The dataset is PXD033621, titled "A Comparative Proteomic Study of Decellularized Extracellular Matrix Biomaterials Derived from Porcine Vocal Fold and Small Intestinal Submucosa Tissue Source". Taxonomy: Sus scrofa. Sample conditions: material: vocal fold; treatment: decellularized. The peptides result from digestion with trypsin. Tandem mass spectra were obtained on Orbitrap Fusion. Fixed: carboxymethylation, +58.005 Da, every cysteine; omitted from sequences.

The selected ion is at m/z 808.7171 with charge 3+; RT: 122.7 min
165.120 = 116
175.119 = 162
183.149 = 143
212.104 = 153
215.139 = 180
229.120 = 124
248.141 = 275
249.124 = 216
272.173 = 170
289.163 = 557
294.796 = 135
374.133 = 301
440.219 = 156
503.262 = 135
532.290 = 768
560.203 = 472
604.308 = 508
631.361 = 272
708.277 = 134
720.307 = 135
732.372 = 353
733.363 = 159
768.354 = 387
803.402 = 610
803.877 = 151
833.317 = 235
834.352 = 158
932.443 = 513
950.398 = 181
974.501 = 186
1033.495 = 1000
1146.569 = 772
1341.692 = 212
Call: EFDADMAAVQTVITEAQTVDNR
Confidence: high, 90%
Modifications: none; Chemical formula: C101H162N28O39S; Calculated mass: 2423.1275 Da; Mass error: +0.8 ppm; Bonds covered: 10 of 21; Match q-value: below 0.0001; Precursor neutral mass: 2423.129 Da
Annotated peaks: 175.119 [y1], 215.139 [internal IT], 249.124 [a2], 289.163 [y2], 374.133 [b3-18], 503.262 [y4], 560.203 [b5-18], 604.308 [y5], 732.372 [y6], 803.402 [y7], 833.317 [b8-18], 932.443 [y8], 950.398 [b9], 1033.495 [y9], 1146.569 [y10]